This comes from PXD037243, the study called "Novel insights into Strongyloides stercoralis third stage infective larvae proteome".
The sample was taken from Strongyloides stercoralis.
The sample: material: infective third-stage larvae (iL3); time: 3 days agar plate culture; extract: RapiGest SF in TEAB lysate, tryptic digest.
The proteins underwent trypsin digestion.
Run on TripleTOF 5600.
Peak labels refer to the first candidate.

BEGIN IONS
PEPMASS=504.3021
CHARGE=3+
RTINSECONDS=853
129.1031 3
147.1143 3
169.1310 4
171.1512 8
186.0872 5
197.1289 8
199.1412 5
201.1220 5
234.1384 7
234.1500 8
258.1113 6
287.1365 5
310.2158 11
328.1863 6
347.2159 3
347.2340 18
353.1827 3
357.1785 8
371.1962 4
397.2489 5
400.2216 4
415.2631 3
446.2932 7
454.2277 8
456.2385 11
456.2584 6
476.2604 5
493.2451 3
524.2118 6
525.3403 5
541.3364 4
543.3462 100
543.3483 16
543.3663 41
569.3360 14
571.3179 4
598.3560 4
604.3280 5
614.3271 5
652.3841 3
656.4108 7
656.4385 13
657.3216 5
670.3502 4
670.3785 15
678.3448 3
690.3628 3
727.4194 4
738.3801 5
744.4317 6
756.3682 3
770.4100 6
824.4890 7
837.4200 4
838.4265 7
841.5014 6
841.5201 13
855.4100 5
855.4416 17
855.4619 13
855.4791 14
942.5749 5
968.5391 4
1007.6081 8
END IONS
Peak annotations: 147.1143 (y1) | 347.2340 (y3) | 446.2932 (y4) | 543.3483 (y5) | 656.4385 (y6) | 841.5201 (y8) | 942.5749 (y9) | 199.1412 (b2) | 328.1863 (b3) | 456.2385 (b4) | 569.3360 (b5) | 670.3785 (b6) | 855.4619 (b8) | 968.5391 (b9) | 129.1031 (y1-H2O) | 525.3403 (y5-H2O) | 824.4890 (y8-NH3) | 838.4265 (b8-NH3) | 171.1512 (a2) | 541.3364 (a5) | 287.1365 (int TGQ) | 310.2158 (int IPV) | 353.1827 (int EQL-H2O) | 357.1785 (int VEQ) | 371.1962 (int EQL) | 397.2489 (int PVLS) | 400.2216 (int QLTG)
Interpretation: VVEQLTGQIPVLSK (prob. 0.99)
Calculated monoisotopic mass: 1509.8766 Da | Precursor error: +5.2 ppm | Intensity explained: 39% | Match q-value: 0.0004 | Precursor neutral mass: 1509.884 Da